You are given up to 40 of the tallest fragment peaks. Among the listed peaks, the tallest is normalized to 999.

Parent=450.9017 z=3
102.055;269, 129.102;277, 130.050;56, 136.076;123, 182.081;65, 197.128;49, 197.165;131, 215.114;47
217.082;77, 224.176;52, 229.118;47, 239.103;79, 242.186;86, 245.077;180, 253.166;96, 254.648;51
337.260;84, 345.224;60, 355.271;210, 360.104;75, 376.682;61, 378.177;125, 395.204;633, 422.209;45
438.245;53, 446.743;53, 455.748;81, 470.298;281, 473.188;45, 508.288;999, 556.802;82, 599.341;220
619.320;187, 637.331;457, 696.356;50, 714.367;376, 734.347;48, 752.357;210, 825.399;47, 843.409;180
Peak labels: 102.06 [imm. E]; 136.08 [imm. Y]; 182.08 [y1]; 217.08 [internal-DE-CO]; 224.18 [b2-H2O]; 229.12 [internal-LD]; 239.10 [y2]; 242.19 [b2]; 245.08 [internal-DE]; 254.65 [y4^2]; 337.26 [b3-H2O]; 355.27 [b3]; 360.10 [internal-DED]; 376.68 [y6^2]; 378.18 [y3-NH3]; 395.20 [y3]; 422.21 [b7^2]; 470.30 [b4]; 473.19 [internal-LDED]; 508.29 [y4]; 556.80 [b9^2]; 599.34 [b5]; 619.32 [y5-H2O]; 637.33 [y5]; 696.36 [b6-H2O]; 714.37 [b6]; 734.35 [y6-H2O]; 752.36 [y6]; 825.40 [b7-H2O]; 843.41 [b7]
Best candidate: KLLDEDEIRGY (confidence 0.99)
Modified residues: none | Elemental formula: C59H95N15O21 | Calculated monoisotopic mass: 1349.6827 Da | Precursor error: +0.4 ppm | Backbone bonds with an ion: 9 of 10 | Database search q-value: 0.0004 | Protein match: 17S U2 SnRNP complex component HTATSF1 (HTATSF1, O43719) | Protein's organism: Homo sapiens | Precursor neutral mass: 1349.683 Da | Order taken from the database: K1-L2

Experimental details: Taxonomy: Homo sapiens. Sample conditions: run type: fraction series; strain: SK-N-MC expressing HLA-A*02:01; material: cells; health: Ewing sarcoma; treatment: interferon gamma; dose: 100 IU/mL; time: 24 h; extract: HLA class I peptides (bb7.2 immunoprecipitation); fraction: 8. Enzyme field: none; sample not digested. Tandem mass spectra were obtained on Orbitrap Fusion by means of HCD fragmentation.